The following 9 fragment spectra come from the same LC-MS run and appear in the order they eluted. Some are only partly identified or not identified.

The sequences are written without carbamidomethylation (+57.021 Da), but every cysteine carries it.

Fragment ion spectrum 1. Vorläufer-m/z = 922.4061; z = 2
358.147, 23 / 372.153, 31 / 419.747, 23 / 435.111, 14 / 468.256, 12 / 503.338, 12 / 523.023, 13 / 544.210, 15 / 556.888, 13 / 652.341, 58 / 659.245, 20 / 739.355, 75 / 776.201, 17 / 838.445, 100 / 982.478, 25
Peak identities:
| m/z | ion |
|---|---|
| 652.341 | y6 |
| 739.355 | y7 +S |
| 838.445 | y8 +V |
| 982.478 | y10 +GS |
| 372.153 | b3-H2O |
| 544.210 | b5-H2O |
| 659.245 | b6-H2O |
Possible sequences:
1. EIM(+15.99)DGDANGSVSPSTYGK (60%)
Observed mass: 1842.798 Da

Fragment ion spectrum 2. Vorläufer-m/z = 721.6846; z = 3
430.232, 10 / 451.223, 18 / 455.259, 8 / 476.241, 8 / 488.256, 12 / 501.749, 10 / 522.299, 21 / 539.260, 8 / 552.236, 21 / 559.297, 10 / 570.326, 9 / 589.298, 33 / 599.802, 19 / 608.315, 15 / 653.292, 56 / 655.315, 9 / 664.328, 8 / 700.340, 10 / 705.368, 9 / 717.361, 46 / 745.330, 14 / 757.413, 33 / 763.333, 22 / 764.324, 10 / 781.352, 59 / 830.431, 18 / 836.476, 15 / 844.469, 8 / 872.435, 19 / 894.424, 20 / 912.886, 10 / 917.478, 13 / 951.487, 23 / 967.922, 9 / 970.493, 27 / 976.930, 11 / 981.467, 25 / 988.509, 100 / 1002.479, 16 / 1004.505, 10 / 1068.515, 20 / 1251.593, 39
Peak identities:
| m/z | ion |
|---|---|
| 552.236 | y4 |
| 653.292 | y5 +T |
| 781.352 | y6 +Q |
| 894.424 | y7 +I |
| 981.467 | y8 +S |
| 1068.515 | y9 +S |
| 522.299 | b5 |
| 836.476 | b8 +SNI |
| 951.487 | b9 +D |
| 476.241 | b9++ |
| 589.298 | y5-CH4SO |
| 763.333 | y6-H2O |
| 764.324 | y6-NH3 |
| 830.431 | y7-CH4SO |
| 1004.505 | y9-CH4SO |
| 705.368 | b7-H2O |
| 539.260 | b11-H2O++ |
| 1251.593 | b13-H2O |
| 430.232 | internal-SIQT |
Possible sequences:
1. LSHLASNIDSGSSIQTTEM(+15.99)R (90%)
PTMs: oxidation on M19; Precursor error: +2.1 ppm; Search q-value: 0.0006; Observed mass: 2162.032 Da; Stretches of unproven order: L1-A5, S6-I8, S10-G11, T17-R20

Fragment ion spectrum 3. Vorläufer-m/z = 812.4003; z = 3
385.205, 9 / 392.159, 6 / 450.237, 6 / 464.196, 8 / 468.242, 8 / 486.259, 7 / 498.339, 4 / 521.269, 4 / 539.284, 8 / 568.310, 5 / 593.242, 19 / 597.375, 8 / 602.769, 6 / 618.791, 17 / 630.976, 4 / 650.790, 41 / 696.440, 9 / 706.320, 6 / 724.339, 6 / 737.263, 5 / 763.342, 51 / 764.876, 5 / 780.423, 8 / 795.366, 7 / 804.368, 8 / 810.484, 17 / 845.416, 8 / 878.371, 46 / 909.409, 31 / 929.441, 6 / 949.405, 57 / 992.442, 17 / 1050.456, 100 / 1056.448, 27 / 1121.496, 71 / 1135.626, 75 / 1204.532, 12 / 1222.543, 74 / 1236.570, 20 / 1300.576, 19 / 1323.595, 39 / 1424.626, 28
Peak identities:
| m/z | ion |
|---|---|
| 724.339 | y6 |
| 909.409 | y8 +GQ |
| 1056.448 | y9 +M(+15.99) |
| 1300.576 | y11 +PF |
| 650.790 | y11++ |
| 597.375 | b6 |
| 696.440 | b7 +V |
| 810.484 | b9 +GG |
| 1135.626 | b13 |
| 568.310 | b13++ |
| 706.320 | y6-H2O |
| 845.416 | y8-CH4SO |
| 1236.570 | y11-CH4SO |
| 618.791 | y11-CH4SO++ |
Possible sequences:
1. KIGQVAVGGPGGNPFM(+15.99)GQQM(+15.99)SSQK (90%)
PTMs: oxidation on M16 and oxidation on M20; Precursor error: +2.4 ppm; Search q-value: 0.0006; Observed mass: 2434.179 Da; Stretches of unproven order: K1-A6, P10-N13, P14-F15, G17-Q18, Q19-K24

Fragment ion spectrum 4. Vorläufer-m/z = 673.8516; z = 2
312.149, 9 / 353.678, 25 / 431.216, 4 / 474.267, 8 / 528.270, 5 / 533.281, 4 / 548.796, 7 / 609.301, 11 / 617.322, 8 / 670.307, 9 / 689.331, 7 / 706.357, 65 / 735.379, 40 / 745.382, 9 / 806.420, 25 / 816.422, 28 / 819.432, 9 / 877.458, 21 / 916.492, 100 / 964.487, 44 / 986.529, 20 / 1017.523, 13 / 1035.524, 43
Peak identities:
| m/z | ion |
|---|---|
| 609.301 | y5 |
| 706.357 | y6 +P |
| 353.678 | y6++ |
| 819.432 | y7 +L |
| 916.492 | y8 +P |
| 1017.523 | y9 +T |
| 431.216 | b4 |
| 528.270 | b5 +P |
| 689.331 | y6-NH3 |
| 312.149 | b3-H2O |
Possible sequences:
1. LSETPLPPSSYR (90%)
PTMs: none; Precursor error: +0.6 ppm; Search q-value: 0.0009; Observed mass: 1345.689 Da; Stretches of unproven order: L1-E3, P8-R12

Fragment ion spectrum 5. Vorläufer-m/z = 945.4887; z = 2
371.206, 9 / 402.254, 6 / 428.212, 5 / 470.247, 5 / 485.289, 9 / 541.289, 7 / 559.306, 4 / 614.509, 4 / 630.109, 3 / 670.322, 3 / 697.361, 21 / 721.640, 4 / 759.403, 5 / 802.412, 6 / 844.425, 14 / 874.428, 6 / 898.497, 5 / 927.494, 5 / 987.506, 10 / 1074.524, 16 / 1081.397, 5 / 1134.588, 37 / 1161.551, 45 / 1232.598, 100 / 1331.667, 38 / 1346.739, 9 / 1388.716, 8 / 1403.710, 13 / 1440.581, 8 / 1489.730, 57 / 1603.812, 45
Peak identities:
| m/z | ion |
|---|---|
| 485.289 | y4 |
| 697.361 | y6 +PD |
| 844.425 | y7 +F |
| 1074.524 | y9 +ET |
| 1161.551 | y10 +S |
| 1232.598 | y11 +A |
| 1331.667 | y12 +V |
| 1489.730 | y14 +SA |
| 559.306 | b6 |
| 541.289 | b6-H2O |
| 927.494 | b10-H2O |
Possible sequences:
1. SSLISAVASETFPDNVPR (90%)
PTMs: none; Precursor error: +5.2 ppm; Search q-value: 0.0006; Observed mass: 1888.963 Da; Stretches of unproven order: S1-I4, S5-A6, E10-T11, P13-D14, N15-R18

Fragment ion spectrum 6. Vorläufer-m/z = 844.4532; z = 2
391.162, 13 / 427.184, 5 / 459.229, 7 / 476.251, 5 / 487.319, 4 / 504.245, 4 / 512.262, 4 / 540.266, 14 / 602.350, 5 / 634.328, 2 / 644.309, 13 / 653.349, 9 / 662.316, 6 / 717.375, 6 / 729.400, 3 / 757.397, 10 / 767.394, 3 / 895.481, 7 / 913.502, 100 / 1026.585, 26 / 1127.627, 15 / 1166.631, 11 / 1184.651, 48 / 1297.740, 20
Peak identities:
| m/z | ion |
|---|---|
| 487.319 | y4 |
| 602.350 | y5 +D |
| 717.375 | y6 +D |
| 913.502 | y8 +PV |
| 1026.585 | y9 +I |
| 1127.627 | y10 +T |
| 1184.651 | y11 +G |
| 1297.740 | y12 +L |
| 391.162 | b4 |
| 504.245 | b5 +L |
| 662.316 | b7 +GT |
| 895.481 | y8-H2O |
| 1166.631 | y11-H2O |
| 644.309 | b7-H2O |
| 757.397 | b8-H2O |
| 476.251 | a5 |
| 427.184 | internal-PVDD |
| 540.266 | internal-PVDDL |
| 653.349 | internal-PVDDLI |
Possible sequences:
1. FGGELGTIPVDDLINK (99%)
PTMs: none; Precursor error: +5.3 ppm; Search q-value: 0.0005; Observed mass: 1686.892 Da; Stretches of unproven order: F1-E4, P9-V10, L13-K16

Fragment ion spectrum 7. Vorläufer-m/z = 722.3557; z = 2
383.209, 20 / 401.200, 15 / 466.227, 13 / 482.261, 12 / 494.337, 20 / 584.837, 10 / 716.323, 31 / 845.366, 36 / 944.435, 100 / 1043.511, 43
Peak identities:
| m/z | ion |
|---|---|
| 466.227 | y4 |
| 716.323 | y6 +SY |
| 845.366 | y7 +E |
| 944.435 | y8 +V |
| 1043.511 | y9 +V |
| 401.200 | b4 |
| 482.261 | b5-H2O |
Possible sequences:
1. ALDTVVESYFDGK (90%)
PTMs: none; Precursor error: +2.7 ppm; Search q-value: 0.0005; Observed mass: 1442.697 Da; Stretches of unproven order: A1-T4, S8-Y9, F10-K13

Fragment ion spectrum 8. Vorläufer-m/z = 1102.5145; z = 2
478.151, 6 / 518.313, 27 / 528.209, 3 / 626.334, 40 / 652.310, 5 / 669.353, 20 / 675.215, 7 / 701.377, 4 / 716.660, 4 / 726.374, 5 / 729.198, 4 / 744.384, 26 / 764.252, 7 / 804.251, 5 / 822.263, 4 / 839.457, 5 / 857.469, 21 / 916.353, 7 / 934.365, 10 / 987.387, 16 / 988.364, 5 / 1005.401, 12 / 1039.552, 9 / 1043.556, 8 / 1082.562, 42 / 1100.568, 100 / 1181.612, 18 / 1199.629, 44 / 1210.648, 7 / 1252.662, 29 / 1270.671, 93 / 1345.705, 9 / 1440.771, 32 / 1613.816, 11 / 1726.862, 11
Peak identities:
| m/z | ion |
|---|---|
| 1043.556 | y10 |
| 1100.568 | y11 +G |
| 1199.629 | y12 +V |
| 1005.401 | b9 |
| 1082.562 | y11-H2O |
| 1181.612 | y12-H2O |
| 987.387 | b9-H2O |
| 988.364 | b9-NH3 |
Possible sequences:
1. DEREAM(+15.99)EAGVGNIAIDGSEPK (55%)
Observed mass: 2203.014 Da

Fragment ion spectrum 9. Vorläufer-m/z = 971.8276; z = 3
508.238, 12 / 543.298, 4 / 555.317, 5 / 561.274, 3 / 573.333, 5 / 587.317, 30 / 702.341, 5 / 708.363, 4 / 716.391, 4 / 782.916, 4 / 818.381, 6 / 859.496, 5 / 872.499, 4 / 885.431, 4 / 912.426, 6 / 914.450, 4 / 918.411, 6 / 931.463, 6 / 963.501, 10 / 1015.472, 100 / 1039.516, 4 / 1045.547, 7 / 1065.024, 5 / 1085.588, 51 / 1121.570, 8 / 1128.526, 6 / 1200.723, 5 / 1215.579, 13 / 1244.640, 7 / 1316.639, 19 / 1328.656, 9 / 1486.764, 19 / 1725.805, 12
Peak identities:
| m/z | ion |
|---|---|
| 587.317 | y5 |
| 702.341 | y6 +D |
| 918.411 | y8 +SE |
| 1015.472 | y9 +P |
| 508.238 | y9++ |
| 1215.579 | y11 +SL |
| 1316.639 | y12 +T |
| 1486.764 | y14 +GI |
| 1065.024 | y20++ |
| 573.333 | b6 |
| 914.450 | b9 +PDE |
| 1328.656 | b13 |
| 555.317 | b6-H2O |
Possible sequences:
1. ATLSSLPDEVVDTVGITSLPSEDPVSER (90%)
PTMs: none; Precursor error: +3.7 ppm; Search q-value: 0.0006; Observed mass: 2912.461 Da; Stretches of unproven order: A1-L6, P7-D8, V10-T13, G15-I16, S18-L19, S21-E22, P24-R28

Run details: The sample was prepared from Arabidopsis thaliana. The study asks how loss of ABC1 atypical kinases changes the protein composition of chloroplast plastoglobules and thylakoids in Arabidopsis. Wild type and null mutants abc1k1, abc1k3 and abc1k6 were grown on soil, and plastoglobule and thylakoid proteins were separated on two gels (biological replicates). Each lane was cut into gel slices and analysed by label-free LC-MS/MS. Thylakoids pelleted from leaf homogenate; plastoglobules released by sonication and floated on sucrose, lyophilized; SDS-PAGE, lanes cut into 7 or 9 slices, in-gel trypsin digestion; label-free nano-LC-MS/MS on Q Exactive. Recorded for this sample: strain: Col-0; time: 2.5 weeks growth; medium: soil, 16 hour photoperiod. Protease for the digest: trypsin. The experiment used Q Exactive as its mass spectrometer.